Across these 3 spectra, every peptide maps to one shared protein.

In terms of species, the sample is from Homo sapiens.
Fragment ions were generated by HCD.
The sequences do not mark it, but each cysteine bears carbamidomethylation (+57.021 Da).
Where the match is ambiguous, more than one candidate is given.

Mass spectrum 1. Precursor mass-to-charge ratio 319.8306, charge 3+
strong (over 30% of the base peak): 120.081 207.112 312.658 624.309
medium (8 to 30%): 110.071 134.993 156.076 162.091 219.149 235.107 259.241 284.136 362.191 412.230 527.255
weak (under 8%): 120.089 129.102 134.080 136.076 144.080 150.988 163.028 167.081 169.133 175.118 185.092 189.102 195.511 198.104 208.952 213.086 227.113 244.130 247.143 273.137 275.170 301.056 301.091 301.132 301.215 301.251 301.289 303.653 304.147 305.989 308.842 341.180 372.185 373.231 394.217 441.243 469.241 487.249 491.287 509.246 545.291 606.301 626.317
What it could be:
1. SFVPDKGAH, 0.99
Identified fragments:
* 110.071 = imm H
* 120.081 = imm F
* 156.076 = y(1)
* 185.092 = int. PD-CO
* 198.104 = y(4)-NH3²⁺
* 207.112 = a(2)
* 213.086 = int. PD
* 219.149 = int. FV-CO
* 227.113 = y(2)
* 235.107 = b(2)
* 244.130 = int. DK
* 247.143 = int. FV
* 284.136 = y(3)
* 303.653 = y(6)-H2O²⁺
* 304.147 = y(6)-NH3²⁺
* 312.658 = y(6)²⁺
* 341.180 = int. PDK
* 362.191 = y(7)²⁺
* 372.185 = int. DKGA
* 394.217 = y(4)-H2O
* 412.230 = y(4)
* 469.241 = int. PDKGA
* 509.246 = y(5)-H2O
* 527.255 = y(5)
* 606.301 = y(6)-H2O
* 624.309 = y(6)

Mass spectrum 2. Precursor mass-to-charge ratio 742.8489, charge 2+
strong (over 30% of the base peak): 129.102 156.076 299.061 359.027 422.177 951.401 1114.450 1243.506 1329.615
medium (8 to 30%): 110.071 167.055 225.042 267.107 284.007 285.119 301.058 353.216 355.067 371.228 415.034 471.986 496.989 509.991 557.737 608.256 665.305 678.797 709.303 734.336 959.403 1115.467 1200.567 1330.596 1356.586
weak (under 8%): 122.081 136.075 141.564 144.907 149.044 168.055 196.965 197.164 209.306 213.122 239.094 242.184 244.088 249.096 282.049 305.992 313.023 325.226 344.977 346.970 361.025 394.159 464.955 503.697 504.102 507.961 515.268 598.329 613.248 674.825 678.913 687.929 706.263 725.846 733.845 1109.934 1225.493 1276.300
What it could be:
1. KLEYGGQTWHEH, 0.99
Identified fragments:
* 110.071 = imm H
* 136.075 = imm Y
* 156.076 = y(1)
* 242.184 = b(2)
* 267.107 = y(2)-H2O
* 285.119 = y(2)
* 353.216 = b(3)-H2O
* 371.228 = b(3)
* 422.177 = y(3)
* 557.737 = y(9)²⁺
* 608.256 = y(4)
* 613.248 = y(10)-H2O²⁺
* 665.305 = b(11)²⁺
* 678.797 = y(11)²⁺
* 709.303 = y(5)
* 733.845 = parent-H2O²⁺
* 734.336 = parent-NH3²⁺
* 951.401 = y(8)
* 1114.450 = y(9)
* 1200.567 = b(10)
* 1225.493 = y(10)-H2O
* 1243.506 = y(10)
* 1329.615 = b(11)
* 1356.586 = y(11)

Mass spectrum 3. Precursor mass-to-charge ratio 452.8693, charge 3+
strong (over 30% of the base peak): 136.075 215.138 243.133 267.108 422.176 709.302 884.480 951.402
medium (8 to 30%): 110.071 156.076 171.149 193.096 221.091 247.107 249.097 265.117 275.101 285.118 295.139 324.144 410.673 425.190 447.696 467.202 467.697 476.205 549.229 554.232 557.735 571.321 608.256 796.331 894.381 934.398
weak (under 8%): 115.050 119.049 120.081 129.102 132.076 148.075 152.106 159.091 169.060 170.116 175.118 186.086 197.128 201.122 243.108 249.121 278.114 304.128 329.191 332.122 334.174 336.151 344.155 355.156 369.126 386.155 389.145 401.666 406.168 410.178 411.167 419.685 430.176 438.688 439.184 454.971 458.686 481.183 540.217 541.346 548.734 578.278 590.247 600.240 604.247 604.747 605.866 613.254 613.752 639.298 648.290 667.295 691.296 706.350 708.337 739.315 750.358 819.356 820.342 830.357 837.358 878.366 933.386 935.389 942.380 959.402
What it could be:
1. LEYGGQTWHEH, 0.99
Identified fragments:
* 110.071 = imm H
* 115.050 = int. GG
* 136.075 = imm Y
* 156.076 = y(1)
* 159.091 = imm W
* 186.086 = int. GQ
* 193.096 = int. YG-CO
* 215.138 = a(2)
* 221.091 = int. YG
* 243.108 = int. GGQ
* 243.133 = b(2)
* 267.108 = y(2)-H2O
* 278.114 = int. YGG
* 285.118 = y(2)
* 324.144 = int. WH
* 344.155 = int. GGQT
* 355.156 = y(5)²⁺
* 406.168 = int. YGGQ
* 410.178 = y(6)-H2O²⁺
* 410.673 = y(6)-NH3²⁺
* 422.176 = y(3)
* 425.190 = int. TWH
* 438.688 = y(7)-H2O²⁺
* 439.184 = y(7)-NH3²⁺
* 447.696 = y(7)²⁺
* 467.202 = y(8)-H2O²⁺
* 476.205 = y(8)²⁺
* 548.734 = y(9)-H2O²⁺
* 549.229 = y(9)-NH3²⁺
* 554.232 = int. TWHE
* 557.735 = y(9)²⁺
* 590.247 = y(4)-H2O
* 608.256 = y(4)
* 613.254 = y(10)-H2O²⁺
* 613.752 = y(10)-H2O²⁺ M+1
* 648.290 = b(6)
* 691.296 = y(5)-H2O
* 709.302 = y(5)
* 819.356 = y(6)-H2O
* 837.358 = y(6)
* 894.381 = y(7)
* 933.386 = y(8)-H2O
* 951.402 = y(8)

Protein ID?
Four and a half LIM domains protein 3 (FHL3, Q13643).

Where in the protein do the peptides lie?
KLEYGGQTWHEH (114-125), LEYGGQTWHEH (115-125), SFVPDKGAH (140-148).

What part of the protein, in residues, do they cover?
21/280 residues (8%).